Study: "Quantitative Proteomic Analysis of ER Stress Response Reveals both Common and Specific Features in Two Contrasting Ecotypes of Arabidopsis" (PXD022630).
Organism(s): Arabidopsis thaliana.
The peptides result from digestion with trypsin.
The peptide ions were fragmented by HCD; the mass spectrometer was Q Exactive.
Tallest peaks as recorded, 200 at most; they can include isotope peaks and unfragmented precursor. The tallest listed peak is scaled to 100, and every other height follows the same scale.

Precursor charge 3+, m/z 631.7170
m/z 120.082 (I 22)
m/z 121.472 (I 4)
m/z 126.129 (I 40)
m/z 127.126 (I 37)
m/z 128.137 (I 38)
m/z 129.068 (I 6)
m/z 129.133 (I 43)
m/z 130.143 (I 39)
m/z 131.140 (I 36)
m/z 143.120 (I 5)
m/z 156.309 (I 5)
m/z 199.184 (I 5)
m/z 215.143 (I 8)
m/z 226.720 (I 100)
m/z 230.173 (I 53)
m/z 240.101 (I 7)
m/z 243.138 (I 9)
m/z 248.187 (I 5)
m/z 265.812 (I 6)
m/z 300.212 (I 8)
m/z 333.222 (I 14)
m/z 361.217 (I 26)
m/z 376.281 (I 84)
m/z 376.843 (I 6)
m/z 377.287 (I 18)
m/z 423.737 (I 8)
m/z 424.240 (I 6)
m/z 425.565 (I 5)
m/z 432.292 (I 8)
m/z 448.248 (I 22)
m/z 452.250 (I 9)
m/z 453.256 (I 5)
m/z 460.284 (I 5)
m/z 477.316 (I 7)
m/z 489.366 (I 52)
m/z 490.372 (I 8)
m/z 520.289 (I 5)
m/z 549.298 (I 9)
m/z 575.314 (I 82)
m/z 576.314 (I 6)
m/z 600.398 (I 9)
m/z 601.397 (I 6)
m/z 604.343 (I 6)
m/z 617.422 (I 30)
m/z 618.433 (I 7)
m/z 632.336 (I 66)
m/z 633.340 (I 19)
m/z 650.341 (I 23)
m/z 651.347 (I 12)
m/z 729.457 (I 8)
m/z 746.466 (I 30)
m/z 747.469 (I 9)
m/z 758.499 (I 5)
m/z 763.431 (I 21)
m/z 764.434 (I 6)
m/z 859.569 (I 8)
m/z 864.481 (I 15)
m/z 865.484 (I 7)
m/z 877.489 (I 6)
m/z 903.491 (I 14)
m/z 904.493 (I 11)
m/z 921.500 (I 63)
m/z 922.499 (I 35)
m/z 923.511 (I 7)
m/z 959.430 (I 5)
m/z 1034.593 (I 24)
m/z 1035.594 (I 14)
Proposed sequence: (+229.16)-W(+31.99)TTLTGLLEQLK(+229.16)
Probability correct: 0.90
Molecular formula: C81[13C]8H147N17[15N]2O25
Mass error: +14.1 ppm
Share of listed intensity explained: 64%
Order not fixed by the main ion series: none
Fragment assignments: reporter ion (126.129) | reporter ion (127.126) | reporter ion (128.137) | reporter ion (129.133) | reporter ion (130.143) | reporter ion (131.140) | internal TL (215.143) | cleaved tag (230.173) | internal LE (243.138) | y1 (376.281) | y1 iso1 (377.287) | b1 (448.248) | y2 (489.366) | y2 iso1 (490.372) | b2 (549.298) | y3-NH3 (600.398) | y3-NH3 iso1 (601.397) | y3 (617.422) | y3 iso1 (618.433) | b3 (650.341) | b3 iso1 (651.347) | y4-NH3 (729.457) | y4 (746.466) | y4 iso1 (747.469) | b4 (763.431) | b4 iso1 (764.434) | y5 (859.569) | b5 (864.481) | b5 iso1 (865.484) | b6-H2O (903.491) | b6-H2O iso1 (904.493) | b6 (921.500) | b6 iso1 (922.499) | b6 iso2 (923.511) | b7 (1034.593) | b7 iso1 (1035.594)